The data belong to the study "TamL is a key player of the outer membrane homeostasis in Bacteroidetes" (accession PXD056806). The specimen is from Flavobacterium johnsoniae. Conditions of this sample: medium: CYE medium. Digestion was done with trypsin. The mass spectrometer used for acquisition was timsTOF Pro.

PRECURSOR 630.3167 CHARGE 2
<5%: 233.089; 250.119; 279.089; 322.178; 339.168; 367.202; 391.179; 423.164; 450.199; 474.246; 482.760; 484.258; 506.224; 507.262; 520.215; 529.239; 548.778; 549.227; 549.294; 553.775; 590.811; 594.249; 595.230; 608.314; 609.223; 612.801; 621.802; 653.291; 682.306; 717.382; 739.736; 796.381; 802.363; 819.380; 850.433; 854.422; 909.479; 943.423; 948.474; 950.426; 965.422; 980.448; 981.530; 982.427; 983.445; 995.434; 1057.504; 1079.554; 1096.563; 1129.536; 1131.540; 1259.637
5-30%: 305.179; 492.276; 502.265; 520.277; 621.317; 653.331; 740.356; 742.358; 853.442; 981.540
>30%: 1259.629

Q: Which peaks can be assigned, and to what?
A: 1259.63 is precursor, 740.36 is y7, 981.54 is y9, 520.28 is b4, 853.44 is y8, 502.27 is b4-H2O, 621.32 is precursor-H2O 2+, 305.18 is y3, 653.33 is y6, 1096.56 is y10, 548.78 is y10 2+, 482.76 is y9-NH3 2+, 450.20 is int(FNST), 621.80 is precursor-NH3 2+, 1079.55 is y10-NH3

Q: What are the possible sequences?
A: YDKISFNSTGK
Chance of being right: 99%

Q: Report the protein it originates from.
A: TonB-dependent Receptor Plug Domain (SAMN05444388_10978, A0A1M5S0F2), residues 565 to 575.